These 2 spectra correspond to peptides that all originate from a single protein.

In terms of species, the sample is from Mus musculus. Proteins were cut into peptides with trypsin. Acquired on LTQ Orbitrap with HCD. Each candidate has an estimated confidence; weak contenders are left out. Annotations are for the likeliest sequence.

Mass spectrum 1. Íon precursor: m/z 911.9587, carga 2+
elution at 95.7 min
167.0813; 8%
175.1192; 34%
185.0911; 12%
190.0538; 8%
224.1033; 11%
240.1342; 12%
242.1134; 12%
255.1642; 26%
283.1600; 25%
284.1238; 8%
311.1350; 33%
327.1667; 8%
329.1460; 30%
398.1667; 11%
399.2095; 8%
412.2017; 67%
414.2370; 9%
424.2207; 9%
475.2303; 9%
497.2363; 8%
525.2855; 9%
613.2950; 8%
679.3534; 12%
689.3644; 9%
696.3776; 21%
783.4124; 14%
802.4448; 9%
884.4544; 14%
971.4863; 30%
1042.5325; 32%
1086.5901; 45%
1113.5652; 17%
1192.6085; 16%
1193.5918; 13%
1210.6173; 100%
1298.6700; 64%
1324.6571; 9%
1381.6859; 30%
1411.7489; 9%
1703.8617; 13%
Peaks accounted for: y1 +R 175.12, y3 +SH 399.21, y6 +PSL 696.38, y7 +S 783.41, y8 +T 884.45, y9 +S 971.49, y10 +A 1042.53, y11 +A 1113.57, y12 +P 1210.62, y13 +N 1324.66, y14 +G 1381.69, b2 +PS 185.09, b3 +G 242.11, b4 +S 329.15, b7 +IGN 613.30, y6-NH3 679.35, y12-H2O 1192.61, y12-NH3 1193.59, b2-H2O 167.08, b3-H2O 224.10, b4-H2O 311.14, b5-H2O 424.22, internal PAA 240.13, internal PAAS 327.17
Sequences that fit:
1. PSGSIGNPAASTSPSLSHR [0.99]

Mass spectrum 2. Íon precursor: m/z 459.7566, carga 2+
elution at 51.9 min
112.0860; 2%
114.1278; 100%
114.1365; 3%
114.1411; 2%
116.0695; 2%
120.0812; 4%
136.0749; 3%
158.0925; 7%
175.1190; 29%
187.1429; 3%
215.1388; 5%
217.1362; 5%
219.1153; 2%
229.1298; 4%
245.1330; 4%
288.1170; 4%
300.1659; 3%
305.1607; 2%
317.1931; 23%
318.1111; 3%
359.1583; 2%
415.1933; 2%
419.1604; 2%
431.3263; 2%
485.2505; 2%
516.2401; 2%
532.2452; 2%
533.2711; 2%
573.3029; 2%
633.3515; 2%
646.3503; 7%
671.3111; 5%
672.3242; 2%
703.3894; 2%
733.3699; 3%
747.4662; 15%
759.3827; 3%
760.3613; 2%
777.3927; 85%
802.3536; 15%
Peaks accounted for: y1 +R 175.12, y3 +AA 317.19, y5 +TD 533.27, y6 +I 646.35, y7 +M 777.39, y1-NH3 158.09, y2-NH3 229.13, y3-NH3 300.17, y4-NH3 415.19, y5-NH3 516.24, y7-H2O 759.38, y7-NH3 760.36, a1 114.13, internal IT-CO 187.14, internal IT 215.14, internal MI-CO 217.14, internal MI 245.13, internal TDA 288.12, internal TDAA 359.16, imm R-NH3 112.09
Sequences that fit:
1. (+28.03)-LMITDAAR [0.90]

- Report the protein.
  Microtubule-associated protein 1B (Map1b, P14873).